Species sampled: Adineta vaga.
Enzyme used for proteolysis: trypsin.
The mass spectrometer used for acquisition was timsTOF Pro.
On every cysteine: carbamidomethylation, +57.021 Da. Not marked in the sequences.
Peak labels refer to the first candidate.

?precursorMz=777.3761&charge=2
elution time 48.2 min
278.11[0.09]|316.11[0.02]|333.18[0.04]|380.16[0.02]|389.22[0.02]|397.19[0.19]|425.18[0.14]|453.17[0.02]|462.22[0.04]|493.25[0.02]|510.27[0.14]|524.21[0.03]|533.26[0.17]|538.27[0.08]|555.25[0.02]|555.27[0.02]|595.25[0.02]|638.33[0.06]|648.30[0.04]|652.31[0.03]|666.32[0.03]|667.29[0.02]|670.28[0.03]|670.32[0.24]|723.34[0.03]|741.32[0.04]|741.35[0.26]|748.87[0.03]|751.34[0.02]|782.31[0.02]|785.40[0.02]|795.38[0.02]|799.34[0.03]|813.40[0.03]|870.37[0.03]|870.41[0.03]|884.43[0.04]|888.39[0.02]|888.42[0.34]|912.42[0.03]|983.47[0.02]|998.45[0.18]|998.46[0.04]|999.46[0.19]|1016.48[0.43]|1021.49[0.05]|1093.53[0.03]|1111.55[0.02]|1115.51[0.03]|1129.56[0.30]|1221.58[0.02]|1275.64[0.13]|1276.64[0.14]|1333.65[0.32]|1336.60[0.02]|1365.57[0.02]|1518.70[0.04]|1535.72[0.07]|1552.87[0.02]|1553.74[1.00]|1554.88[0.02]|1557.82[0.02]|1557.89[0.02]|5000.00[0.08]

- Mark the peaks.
  1553.74 = parent; 1016.48 = y9; 888.42 = y8; 1333.65 = y12; 1129.56 = y10; 741.35 = y7; 670.32 = y6; 397.19 = a4; 999.46 = y9-NH3; 533.26 = y5; 425.18 = b4; 1276.64 = y11; 510.27 = a5; 278.11 = b3; 538.27 = b5; 1021.49 = b9; 998.46 = y9-H2O; 462.22 = y4; 333.18 = y3; 884.43 = b8; 813.40 = b7; 666.32 = b6; 748.87 = y13++; 652.31 = y6-H2O; 870.41 = y8-H2O; 723.34 = y7-H2O; 1221.58 = b11; 1336.60 = b12; 1111.55 = y10-H2O; 795.38 = b7-H2O; 316.11 = int(AED); 453.17 = int(HAED); 785.40 = a7; 389.22 = int(FIQ)

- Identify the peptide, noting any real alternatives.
  GYGFIQFAHAEDAK
Chance of being right: 99%